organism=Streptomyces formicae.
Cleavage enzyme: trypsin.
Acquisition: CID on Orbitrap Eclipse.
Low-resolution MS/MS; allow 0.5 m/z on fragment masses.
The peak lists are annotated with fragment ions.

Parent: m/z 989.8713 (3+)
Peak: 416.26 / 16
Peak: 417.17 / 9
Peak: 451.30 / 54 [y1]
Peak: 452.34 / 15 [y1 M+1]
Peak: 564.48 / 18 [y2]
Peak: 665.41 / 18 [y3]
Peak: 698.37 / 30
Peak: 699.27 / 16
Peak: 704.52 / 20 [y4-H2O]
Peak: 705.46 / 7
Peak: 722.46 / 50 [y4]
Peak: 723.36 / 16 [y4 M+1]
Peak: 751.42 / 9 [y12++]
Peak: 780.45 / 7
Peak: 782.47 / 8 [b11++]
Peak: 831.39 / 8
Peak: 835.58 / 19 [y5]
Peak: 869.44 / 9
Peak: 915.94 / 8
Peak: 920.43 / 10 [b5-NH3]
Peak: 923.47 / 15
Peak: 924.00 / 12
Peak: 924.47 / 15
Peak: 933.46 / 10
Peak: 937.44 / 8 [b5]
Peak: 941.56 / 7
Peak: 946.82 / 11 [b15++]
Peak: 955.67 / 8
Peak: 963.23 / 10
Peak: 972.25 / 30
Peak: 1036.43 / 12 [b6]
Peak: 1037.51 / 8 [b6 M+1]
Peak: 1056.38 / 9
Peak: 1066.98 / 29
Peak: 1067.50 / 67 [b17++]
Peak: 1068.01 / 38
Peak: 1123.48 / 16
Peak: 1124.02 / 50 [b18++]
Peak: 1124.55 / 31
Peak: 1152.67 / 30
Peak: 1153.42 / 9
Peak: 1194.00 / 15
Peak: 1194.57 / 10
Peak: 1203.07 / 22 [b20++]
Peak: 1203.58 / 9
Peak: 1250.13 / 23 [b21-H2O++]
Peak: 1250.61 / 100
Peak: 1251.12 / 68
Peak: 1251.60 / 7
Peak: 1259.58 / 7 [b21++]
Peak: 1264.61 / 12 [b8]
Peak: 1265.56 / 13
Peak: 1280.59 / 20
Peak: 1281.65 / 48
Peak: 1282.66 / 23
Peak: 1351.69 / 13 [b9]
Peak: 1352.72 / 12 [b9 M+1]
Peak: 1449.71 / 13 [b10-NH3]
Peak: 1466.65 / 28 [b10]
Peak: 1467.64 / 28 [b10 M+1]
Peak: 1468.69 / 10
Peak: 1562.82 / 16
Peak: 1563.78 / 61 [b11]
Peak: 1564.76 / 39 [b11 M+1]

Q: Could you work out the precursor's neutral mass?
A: Mass (neutral) 2966.592 Da, computed as (m/z − 1.00728) × 3.

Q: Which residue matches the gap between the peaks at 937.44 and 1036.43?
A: The spacing comes out at 98.99. That corresponds to valine (V), residue mass 99.07.

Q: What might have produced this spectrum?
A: [TMTpro]-NNEQM[Oxidation]VDLSDPSGALQLIGTLK[TMTpro]
Confidence: firm

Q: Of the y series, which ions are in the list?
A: y1, y2, y3, y4, y5 and y12.

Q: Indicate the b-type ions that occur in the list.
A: b5, b6, b8, b9, b10, b11, b15, b17, b18, b20 and b21.

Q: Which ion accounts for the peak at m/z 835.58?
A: That peak, m/z 835.58, is y5: the last 5 residues (IGTLK), charge 1+.

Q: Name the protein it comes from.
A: Desferrioxamine E biosynthesis protein DesD, Siderophore synthetase superfamily, group C, Siderophore synthetase component, ligase (KY5_2924, A0A291Q8I5), residues 563 to 584.